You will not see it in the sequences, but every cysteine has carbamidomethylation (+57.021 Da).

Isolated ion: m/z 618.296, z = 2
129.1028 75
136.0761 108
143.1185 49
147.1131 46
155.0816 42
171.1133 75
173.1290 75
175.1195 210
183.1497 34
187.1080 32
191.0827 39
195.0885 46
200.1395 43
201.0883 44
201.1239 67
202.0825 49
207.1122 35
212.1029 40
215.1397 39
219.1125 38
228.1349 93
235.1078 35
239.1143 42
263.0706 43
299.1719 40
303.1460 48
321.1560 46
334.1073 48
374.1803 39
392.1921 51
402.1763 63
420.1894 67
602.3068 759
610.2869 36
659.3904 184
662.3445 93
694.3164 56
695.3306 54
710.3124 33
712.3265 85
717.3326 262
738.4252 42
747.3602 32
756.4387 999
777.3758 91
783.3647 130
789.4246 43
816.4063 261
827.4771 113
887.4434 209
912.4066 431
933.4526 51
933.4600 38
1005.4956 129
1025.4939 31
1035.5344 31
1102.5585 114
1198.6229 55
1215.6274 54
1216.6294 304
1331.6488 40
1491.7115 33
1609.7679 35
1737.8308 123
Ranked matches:
* GGSFAVDPVACR (near certain)
PTMs: only the fixed ones
Elemental formula: C52H82N16O17S
Calculated monoisotopic mass: 1234.5765 Da
Bonds covered: 6 of 11
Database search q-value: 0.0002
Protein: Hercynine oxygenase (egtB, A0ABY3YUR8)
Protein positions: 398-409
Species: Streptomyces rimosus
Order not fixed by the main ion series: G1-S3, P8-C11
Explained peaks:
ion	m/z
y5+	602.3068
y6+	717.3326
y7+	816.4063
y1+	175.1195
y8+	887.4434
b5+	420.1894
b5-H2O+	402.1763
a5+	392.1921
b3+	202.0825

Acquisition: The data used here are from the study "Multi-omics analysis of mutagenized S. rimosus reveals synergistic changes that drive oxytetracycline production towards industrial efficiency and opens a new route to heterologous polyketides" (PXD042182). Organism(s): Streptomyces rimosus subsp. rimosus. Digest: trypsin. Note that the instrument was Q Exactive HF. Fragments with a clear isotope pattern were recalculated as singly charged ions.